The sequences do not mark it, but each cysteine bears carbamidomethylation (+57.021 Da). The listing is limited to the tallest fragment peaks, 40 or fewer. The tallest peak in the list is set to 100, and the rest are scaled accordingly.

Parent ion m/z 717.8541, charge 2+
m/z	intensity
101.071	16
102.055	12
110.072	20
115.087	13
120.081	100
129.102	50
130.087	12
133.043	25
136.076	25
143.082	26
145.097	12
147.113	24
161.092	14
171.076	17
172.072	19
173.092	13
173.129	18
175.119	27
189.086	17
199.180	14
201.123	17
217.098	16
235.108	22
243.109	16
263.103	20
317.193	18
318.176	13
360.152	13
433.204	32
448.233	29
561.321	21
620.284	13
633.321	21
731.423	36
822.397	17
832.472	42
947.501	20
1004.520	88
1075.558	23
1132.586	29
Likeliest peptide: STNGAGDTGLIMAAR (prob. 99%)
PTMs: none; Chemical formula: C57H99N19O22S; Mass error: +0.3 ppm; Matched intensity: 48%; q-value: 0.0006; Protein match: Ankyrin repeat protein 1 (GL50803_0027925, A8B440); Position in protein: 31-45; Species: Giardia intestinalis; Cleavage: one end was not made by the enzyme
Ion assignments:
115.087 internal-AA-28
143.082 internal-AA
161.092 a2
171.076 b2-18
172.072 internal-NG
175.119 y1
189.086 b2
243.109 internal-NGA
317.193 y3
360.152 b4
448.233 y4
561.321 y5
731.423 y7
832.472 y8
947.501 y9
1004.520 y10
1075.558 y11
1132.586 y12

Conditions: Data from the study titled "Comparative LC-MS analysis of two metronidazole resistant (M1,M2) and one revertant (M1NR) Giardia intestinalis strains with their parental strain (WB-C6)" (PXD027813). The sample is from Giardia lamblia ATCC 50803. Experimental condition: material: trophozoite cells; medium: TYI-S-33; strain: WB-C6; genotype: parental, metronidazole sensitive. Digestion protease: trypsin. Acquired on Q Exactive Plus with HCD.